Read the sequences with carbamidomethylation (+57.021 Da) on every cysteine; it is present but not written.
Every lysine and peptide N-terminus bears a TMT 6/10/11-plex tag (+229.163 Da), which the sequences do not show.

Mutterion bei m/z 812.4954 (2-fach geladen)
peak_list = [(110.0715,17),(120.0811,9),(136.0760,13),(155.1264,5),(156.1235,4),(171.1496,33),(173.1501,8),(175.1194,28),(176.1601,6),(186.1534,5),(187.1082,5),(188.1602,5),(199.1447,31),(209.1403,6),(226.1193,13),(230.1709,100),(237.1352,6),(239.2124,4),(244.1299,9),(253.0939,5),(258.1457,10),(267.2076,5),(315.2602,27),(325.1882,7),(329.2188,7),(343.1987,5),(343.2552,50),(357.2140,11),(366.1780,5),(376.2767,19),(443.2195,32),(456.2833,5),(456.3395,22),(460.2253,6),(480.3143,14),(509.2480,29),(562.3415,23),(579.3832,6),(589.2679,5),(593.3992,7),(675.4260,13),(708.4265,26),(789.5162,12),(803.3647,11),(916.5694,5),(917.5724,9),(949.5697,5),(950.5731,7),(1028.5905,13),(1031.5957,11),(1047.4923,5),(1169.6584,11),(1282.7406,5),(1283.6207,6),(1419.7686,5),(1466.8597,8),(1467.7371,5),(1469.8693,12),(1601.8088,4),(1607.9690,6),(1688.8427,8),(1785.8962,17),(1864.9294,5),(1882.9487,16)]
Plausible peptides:
1. LLHDLQIGEK: almost certain
Modified residues: only the fixed ones; Formula: C68[13C]8H128N16[15N]2O20; Matched intensity: 40%; Backbone bonds with an ion: 7 of 9; Organism: Homo sapiens; Measured neutral mass: 1622.976 Da
Fragment annotation: y1+ = 376.2767, y3+ = 562.3415, y4+ = 675.4260, y6+ = 916.5694, y7+ = 1031.5957, b1+ = 343.2552, b2+ = 456.3395, b3+ = 593.3992, b4+ = 708.4265, b6+ = 949.5697, a1+ = 315.2602, internal LHD = 366.1780, Imm-H = 110.0715, tag ion = 230.1709

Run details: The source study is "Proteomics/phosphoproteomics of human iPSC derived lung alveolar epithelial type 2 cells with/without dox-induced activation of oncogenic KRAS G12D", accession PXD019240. Material from Homo sapiens was analysed. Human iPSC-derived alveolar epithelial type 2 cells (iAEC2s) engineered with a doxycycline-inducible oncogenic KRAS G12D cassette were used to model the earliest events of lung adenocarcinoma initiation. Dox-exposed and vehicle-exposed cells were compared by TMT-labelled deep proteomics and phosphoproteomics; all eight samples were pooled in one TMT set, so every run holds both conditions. Experimental condition: strain: iPSC line with NKX2-1 GFP and SFTPC tdTomato reporters; material: iPSC-derived alveolar epithelial type 2 cells; genotype: doxycycline-inducible KRAS G12D in AAVS1; extract: whole proteome; tmt mix: doxycycline vs vehicle. Protease for the digest: trypsin. Mass spectrometer used: Q Exactive HF-X. The peak lists were processed by MaxQuant, which moves fragments of known charge to their 1+ m/z.